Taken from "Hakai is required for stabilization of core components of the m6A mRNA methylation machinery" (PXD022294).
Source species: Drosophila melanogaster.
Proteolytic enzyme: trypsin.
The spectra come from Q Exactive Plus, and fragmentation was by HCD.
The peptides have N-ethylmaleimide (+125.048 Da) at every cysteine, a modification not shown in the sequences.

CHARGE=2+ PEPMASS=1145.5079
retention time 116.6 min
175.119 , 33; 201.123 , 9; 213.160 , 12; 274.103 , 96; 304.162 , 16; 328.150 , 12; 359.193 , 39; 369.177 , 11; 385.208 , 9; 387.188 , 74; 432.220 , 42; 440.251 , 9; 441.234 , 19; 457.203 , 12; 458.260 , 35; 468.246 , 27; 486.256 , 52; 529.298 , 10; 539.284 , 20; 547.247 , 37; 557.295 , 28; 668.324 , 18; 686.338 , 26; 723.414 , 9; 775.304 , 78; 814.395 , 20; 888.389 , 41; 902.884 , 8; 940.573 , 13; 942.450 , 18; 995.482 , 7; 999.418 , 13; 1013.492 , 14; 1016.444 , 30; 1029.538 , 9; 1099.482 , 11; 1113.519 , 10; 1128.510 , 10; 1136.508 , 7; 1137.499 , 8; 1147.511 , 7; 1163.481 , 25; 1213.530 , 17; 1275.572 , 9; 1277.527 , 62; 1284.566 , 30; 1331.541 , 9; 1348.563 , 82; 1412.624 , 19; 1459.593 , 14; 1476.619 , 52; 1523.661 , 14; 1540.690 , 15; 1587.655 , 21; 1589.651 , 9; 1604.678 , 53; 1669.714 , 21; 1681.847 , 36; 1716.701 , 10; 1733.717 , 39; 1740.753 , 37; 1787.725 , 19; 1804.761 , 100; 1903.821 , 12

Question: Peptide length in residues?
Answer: 19 residues.

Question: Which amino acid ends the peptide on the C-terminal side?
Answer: Arginine (R).

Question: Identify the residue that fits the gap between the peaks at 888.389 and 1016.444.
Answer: Gap 128.055: glutamine (Q), residue mass 128.059.

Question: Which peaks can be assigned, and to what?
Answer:
ion	m/z
y1	175.119
y2	304.162
y3	432.220
y4	547.247
y5	775.304
y6	888.389
y7	1016.444
y8	1163.481
y9	1277.527
y10	1348.563
y11	1476.619
y12	1604.678
y13	1733.717
y14	1804.761
y14++	902.884
y15	1903.821
b3	274.103
b4	387.188
b5	486.256
b6	557.295
b7	686.338
b8	814.395
b9	942.450
b10	1013.492
y7-NH3	999.418
y8-CH4SO	1099.482
y9-CH4SO	1213.530
y10-CH4SO	1284.566
y10-NH3	1331.541
y11-CH4SO	1412.624
y11-NH3	1459.593
y12-CH4SO	1540.690
y12-NH3	1587.655
y13-CH4SO	1669.714
y13-NH3	1716.701
y14-CH4SO	1740.753
y14-NH3	1787.725
b4-H2O	369.177
b5-H2O	468.246
b6-H2O	539.284
b7-H2O	668.324
b10-H2O	995.482
a4	359.193
a5	458.260
a6	529.298
precursor-H2O++	1136.508
int. LV	213.160
int. GDLV	385.208
int. AEQQ	457.203

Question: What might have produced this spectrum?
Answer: TGDLVAEQQANM[+15.9949]QLCDQER
How sure: secure

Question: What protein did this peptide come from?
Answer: Trafficking protein particle complex subunit 11 (gry, Q8IRE3), residues 402 to 420; it is shared, with other genes numbering 1.

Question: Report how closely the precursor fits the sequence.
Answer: The m/z should be 1145.5074 in theory, so the error is +0.5 ppm.

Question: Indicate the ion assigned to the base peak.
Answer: m/z 1804.761 represents y14, namely the last 14 residues (AEQQANMQLCDQER), charge 1+.

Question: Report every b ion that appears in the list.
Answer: b3, b4, b5, b6, b7, b8, b9 and b10.